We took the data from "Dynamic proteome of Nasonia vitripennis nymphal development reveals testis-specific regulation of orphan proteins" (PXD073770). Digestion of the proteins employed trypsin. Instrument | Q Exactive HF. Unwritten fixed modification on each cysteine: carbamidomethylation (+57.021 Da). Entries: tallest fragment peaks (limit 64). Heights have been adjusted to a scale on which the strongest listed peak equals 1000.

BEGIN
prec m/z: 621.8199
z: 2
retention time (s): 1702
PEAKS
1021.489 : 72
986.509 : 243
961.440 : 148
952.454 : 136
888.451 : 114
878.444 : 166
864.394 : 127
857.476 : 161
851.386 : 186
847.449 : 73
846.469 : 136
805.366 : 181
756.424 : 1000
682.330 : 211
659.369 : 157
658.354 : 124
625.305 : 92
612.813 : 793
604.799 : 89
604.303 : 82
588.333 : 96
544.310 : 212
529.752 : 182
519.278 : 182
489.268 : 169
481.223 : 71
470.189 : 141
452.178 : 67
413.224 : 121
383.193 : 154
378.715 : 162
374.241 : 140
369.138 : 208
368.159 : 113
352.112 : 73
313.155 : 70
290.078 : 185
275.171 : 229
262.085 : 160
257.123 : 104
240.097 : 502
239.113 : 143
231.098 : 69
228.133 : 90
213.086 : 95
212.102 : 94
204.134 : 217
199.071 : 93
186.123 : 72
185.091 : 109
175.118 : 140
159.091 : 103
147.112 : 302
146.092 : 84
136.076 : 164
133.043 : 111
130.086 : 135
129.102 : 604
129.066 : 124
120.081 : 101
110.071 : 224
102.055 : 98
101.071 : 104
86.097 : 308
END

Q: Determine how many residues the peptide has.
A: Peptide length = 12 residues.

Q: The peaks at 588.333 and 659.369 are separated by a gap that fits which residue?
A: The two peaks differ by 71.036; this matches alanine (A), residue mass 71.037.

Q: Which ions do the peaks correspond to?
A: [(101.07, "a(1)"), (102.06, "imm(E)"), (129.07, "int. AG"), (129.10, "y(1)-H2O"), (130.09, "y(1)-NH3"), (147.11, "y(1)"), (186.12, "y(2)-H2O"), (204.13, "y(2)"), (213.09, "int. ET-H2O"), (228.13, "int. VAG"), (231.10, "int. ET"), (239.11, "b(2)-H2O"), (240.10, "b(2)-NH3"), (257.12, "b(2)"), (275.17, "y(3)"), (368.16, "b(3)-H2O"), (369.14, "b(3)-NH3"), (374.24, "y(4)"), (378.72, "y(8)^2"), (383.19, "int. PAVD"), (470.19, "b(4)-NH3"), (489.27, "y(5)"), (588.33, "y(6)"), (612.81, "precursor-H2O^2"), (659.37, "y(7)"), (756.42, "y(8)"), (851.39, "b(8)-H2O"), (857.48, "y(9)"), (986.51, "y(10)"), (1021.49, "b(10)-H2O")]

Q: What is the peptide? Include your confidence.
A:
  QQETPAVDVAGK, very strong, 99%

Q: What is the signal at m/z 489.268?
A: The ion y(5) accounts for m/z 489.268: the last 5 residues (DVAGK), charge 1+.